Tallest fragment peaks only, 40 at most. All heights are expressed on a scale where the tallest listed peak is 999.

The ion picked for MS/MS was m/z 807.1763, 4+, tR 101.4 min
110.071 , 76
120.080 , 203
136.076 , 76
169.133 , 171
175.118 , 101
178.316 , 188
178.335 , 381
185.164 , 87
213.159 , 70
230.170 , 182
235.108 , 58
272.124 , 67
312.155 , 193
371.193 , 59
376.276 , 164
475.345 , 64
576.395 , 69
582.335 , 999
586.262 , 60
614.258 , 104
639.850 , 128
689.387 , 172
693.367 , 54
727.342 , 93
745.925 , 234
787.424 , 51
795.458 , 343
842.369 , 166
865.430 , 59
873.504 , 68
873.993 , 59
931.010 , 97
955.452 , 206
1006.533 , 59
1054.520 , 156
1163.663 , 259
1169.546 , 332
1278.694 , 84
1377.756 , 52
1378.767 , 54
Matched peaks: y1 175.118 | y7 1163.663 | y7++ 582.335 | y8 1278.694 | y8++ 639.850 | y9 1377.756 | y9++ 689.387 | y10++ 745.925 | y11++ 795.458 | y13++ 873.504 | y14++ 931.010 | b5 614.258 | b6 727.342 | b7 842.369 | b8 955.452 | b9 1054.520 | b10 1169.546 | a2 235.108 | a5 586.262 | internal LV-CO 185.164 | internal LV 213.159 | internal VDG 272.124 | internal VDP 312.155 | internal VDGV 371.193 | imm H 110.071 | imm F 120.080 | imm Y 136.076 | cleaved tag 230.170 | y9 isotope 1378.767
Potential peptides:
#1 DFVDHIDLVDPVDGVVLVDPEYLK[TMT6plex]ER | 99%
Modifications: a TMT 6/10/11-plex tag on K24
Chemical formula: C144[13C]4H230N33[15N]O46
Calculated monoisotopic mass: 3224.6808 Da
Mass error: -1.5 ppm
Bond coverage: 14 of 25
From protein: Beta-arrestin-1 (ARRB1, P49407)
Protein's organism: Homo sapiens
Order taken from the database: D1-H5, P11-V12, G14-V15, P20-E25

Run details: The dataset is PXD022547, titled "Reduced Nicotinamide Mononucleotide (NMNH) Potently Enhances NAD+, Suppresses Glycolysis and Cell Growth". The sample material stems from Homo sapiens. Recorded for this sample: material: cultured cells. The protease used was trypsin. MS2 spectra: HCD, acquired on Orbitrap Fusion Lumos.